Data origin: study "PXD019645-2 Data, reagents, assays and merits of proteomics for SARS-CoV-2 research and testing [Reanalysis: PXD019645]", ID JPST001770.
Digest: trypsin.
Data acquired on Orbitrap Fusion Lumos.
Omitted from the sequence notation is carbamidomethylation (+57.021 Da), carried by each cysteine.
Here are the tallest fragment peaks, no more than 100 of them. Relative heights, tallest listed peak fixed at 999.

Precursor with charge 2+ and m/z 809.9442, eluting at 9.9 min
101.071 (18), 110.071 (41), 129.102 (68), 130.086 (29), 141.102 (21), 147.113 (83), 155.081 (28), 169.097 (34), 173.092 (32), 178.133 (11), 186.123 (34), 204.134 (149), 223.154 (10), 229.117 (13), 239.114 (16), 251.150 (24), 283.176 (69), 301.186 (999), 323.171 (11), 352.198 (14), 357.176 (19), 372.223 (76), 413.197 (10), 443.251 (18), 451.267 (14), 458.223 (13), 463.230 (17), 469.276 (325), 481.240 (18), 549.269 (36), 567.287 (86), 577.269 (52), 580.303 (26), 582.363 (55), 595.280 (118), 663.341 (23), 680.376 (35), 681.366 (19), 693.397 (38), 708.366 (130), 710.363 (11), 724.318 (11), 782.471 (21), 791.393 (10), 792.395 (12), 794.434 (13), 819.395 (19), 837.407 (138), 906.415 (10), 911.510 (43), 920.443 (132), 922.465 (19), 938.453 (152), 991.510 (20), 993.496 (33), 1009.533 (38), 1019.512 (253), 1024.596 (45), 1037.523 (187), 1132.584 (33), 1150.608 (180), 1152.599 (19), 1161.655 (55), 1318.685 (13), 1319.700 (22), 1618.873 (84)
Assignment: LDQTHLETVIPAPGK
Posterior probability: 0.99
Chemical formula: C72H119N19O23 | Monoisotopic mass: 1617.8726 Da | Bond coverage: 13 of 14 | Observed mass: 1617.874 Da | Order not fixed by the main ion series: L1-D2
Identified fragments: 101.071 [immonium Q]; 110.071 [immonium H]; 129.102 [y1-H2O+]; 130.086 [y1-NH3+]; 141.102 [internal PA-CO]; 147.113 [y1+]; 155.081 [internal PG]; 169.097 [internal PA]; 186.123 [y2-H2O+]; 204.134 [y2+]; 223.154 [internal HL-CO]; 229.117 [b2+]; 239.114 [internal TH]; 251.150 [internal HL]; 283.176 [y3-H2O+]; 301.186 [y3+]; 323.171 [internal PAPG]; 352.198 [internal THL]; 357.176 [b3+]; 372.223 [y4+]; 443.251 [internal LETV]; 458.223 [b4+]; 469.276 [y5+]; 481.240 [internal THLE]; 567.287 [a5+]; 577.269 [b5-H2O+]; 582.363 [y6+]; 595.280 [b5+]; 708.366 [b6+]; 782.471 [y8+]; 819.395 [b7-H2O+]; 837.407 [b7+]; 911.510 [y9+]; 920.443 [b8-H2O+]; 938.453 [b8+]; 1009.533 [a9+]; 1019.512 [b9-H2O+]; 1024.596 [y10+]; 1037.523 [b9+]; 1150.608 [b10+]; 1161.655 [y11+]; 1318.685 [b12+]; 1618.873 [prec+]